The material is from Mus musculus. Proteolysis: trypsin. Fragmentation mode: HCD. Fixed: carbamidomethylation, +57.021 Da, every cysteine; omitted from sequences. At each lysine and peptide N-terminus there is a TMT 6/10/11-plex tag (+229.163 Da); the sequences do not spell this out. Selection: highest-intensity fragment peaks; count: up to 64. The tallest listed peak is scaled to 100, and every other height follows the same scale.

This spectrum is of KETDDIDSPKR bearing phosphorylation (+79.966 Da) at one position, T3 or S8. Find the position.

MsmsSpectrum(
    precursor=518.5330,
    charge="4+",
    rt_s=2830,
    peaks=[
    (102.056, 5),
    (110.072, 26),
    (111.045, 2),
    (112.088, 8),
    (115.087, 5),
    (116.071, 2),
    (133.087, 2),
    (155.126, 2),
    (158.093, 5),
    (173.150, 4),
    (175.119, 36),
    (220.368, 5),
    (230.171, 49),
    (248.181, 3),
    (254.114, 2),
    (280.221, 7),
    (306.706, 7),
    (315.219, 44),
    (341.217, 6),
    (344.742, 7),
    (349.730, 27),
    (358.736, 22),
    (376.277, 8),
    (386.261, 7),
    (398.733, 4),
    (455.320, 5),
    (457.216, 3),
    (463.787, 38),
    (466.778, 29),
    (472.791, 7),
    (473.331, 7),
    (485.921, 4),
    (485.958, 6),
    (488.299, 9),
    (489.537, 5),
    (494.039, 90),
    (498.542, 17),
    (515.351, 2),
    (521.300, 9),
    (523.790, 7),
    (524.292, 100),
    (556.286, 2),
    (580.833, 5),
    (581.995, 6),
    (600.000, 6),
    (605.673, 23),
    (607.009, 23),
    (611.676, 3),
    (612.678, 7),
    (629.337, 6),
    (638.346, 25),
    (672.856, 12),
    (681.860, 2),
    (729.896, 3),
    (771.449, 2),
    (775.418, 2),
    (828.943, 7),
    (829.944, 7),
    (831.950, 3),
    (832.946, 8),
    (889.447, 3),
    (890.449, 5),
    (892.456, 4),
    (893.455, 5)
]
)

Site: S8. Peptide: KETDDIDS(ph)PKR. There is a fit between b4^2 at 466.778, b5^2 at 524.292 and b7^2 at 638.346 and S8, and none between b4^2 at 466.778, b5^2 at 524.292 and b7^2 at 638.346 and T3.

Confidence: almost certain
Peak identities:
- 102.06: E immonium
- 112.09: R-NH3 immonium
- 158.09: y1-NH3
- 175.12: y1
- 230.17: cleaved tag
- 306.71: y3-NH3^2
- 315.22: y3^2
- 358.74: b2^2
- 455.32: internal PK
- 463.79: y6-H3PO4^2
- 466.78: b4^2
- 494.04: precursor-H3PO4^4
- 515.35: y2-NH3
- 521.30: y7-H3PO4^2
- 524.29: b5^2
- 580.83: b6^2
- 629.34: b7-H2O^2
- 638.35: b7^2
- 672.86: b8-H3PO4^2
- 893.46: y5-H2O